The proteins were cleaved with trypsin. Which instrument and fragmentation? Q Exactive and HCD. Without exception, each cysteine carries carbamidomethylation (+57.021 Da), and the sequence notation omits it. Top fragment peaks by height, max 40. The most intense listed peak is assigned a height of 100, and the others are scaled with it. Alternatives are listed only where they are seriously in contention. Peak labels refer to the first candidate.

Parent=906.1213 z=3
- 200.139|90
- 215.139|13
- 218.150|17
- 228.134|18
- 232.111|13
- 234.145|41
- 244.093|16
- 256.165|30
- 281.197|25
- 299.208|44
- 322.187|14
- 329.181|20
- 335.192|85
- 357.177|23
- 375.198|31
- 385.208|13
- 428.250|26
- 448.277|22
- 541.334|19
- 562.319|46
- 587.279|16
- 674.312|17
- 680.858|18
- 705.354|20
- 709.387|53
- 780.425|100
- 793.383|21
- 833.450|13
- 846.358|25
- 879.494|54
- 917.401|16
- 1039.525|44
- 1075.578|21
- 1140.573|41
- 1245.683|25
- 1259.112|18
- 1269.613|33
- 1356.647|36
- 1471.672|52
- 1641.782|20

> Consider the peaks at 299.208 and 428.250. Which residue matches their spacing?
The two peaks differ by 129.042; this matches glutamate (E), residue mass 129.043.

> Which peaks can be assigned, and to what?
234.145 [y(2)]; 335.192 [y(3)]; 448.277 [y(4)]; 562.319 [y(5)]; 709.387 [y(6)]; 780.425 [y(7)]; 879.494 [y(8)]; 1039.525 [y(9)]; 1140.573 [y(10)]; 1269.613 [y(11)]; 1356.647 [y(12)]; 1471.672 [y(13)]; 1641.782 [y(15)]; 1259.112 [y(22)++]; 200.139 [b(2)]; 299.208 [b(3)]; 428.250 [b(4)]; 705.354 [b(6)]; 833.450 [b(7)]; 1075.578 [b(9)]; 1245.683 [b(11)]; 680.858 [b(12)++]; 281.197 [b(3)-H2O]; 215.139 [int IT]; 228.134 [int NI]; 244.093 [int EN]; 329.181 [int NIT]

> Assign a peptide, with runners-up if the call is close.
AKVENYKELGLN(+0.98)SETCVAFNITSK
Match confidence: confident

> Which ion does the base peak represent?
Ion y(7) is the peak at m/z 780.425: the last 7 residues (AFNITSK), charge 1+.

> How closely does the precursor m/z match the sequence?
Calc. m/z 906.1215, error -0.2 ppm.

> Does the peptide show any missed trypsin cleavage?
missed=2; after K2 and K7.

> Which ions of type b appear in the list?
b2, b3, b4, b6, b7, b9, b11 and b12.